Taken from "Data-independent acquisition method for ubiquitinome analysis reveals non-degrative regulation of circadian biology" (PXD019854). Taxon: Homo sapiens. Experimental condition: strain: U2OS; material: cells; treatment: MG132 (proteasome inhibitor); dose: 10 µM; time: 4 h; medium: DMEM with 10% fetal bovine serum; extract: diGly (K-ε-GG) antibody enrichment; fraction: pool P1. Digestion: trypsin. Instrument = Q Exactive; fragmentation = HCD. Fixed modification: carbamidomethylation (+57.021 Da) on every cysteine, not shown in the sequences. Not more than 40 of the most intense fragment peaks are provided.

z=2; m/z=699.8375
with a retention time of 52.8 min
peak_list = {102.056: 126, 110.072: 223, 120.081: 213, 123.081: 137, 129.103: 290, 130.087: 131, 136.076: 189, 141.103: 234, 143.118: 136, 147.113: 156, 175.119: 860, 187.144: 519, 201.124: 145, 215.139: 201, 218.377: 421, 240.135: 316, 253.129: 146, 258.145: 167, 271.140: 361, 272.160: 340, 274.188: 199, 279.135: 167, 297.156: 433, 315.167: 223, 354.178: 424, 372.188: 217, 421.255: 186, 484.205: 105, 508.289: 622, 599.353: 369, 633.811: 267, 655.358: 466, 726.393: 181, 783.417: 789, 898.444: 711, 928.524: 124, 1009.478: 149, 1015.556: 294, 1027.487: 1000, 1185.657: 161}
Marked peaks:
y1 +R 175.12
y2 +V 274.19
y3 +F 421.26
y4 +S 508.29
y5 +F 655.36
y6 +A 726.39
y7 +G 783.42
y8 +D 898.44
y9 +E 1027.49
b2 +EK(+114.04) 372.19
y9-18 1009.48
b2-18 354.18
b3-17 484.21
a1 102.06
Imm-F 120.08
Candidate peptides: {"EK(+114.04)EDGAFSFVR": 0.99}
Molecular formula: C61H91N17O21 | Calculated mass: 1397.6575 Da | Explained intensity: 50% | Backbone bonds with an ion: 9 of 10 | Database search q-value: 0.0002 | Source protein: Sorting nexin-17 (SNX17, Q15036) | Position in protein: 167-177 | Organism: Homo sapiens | Precursor neutral mass: 1397.660 Da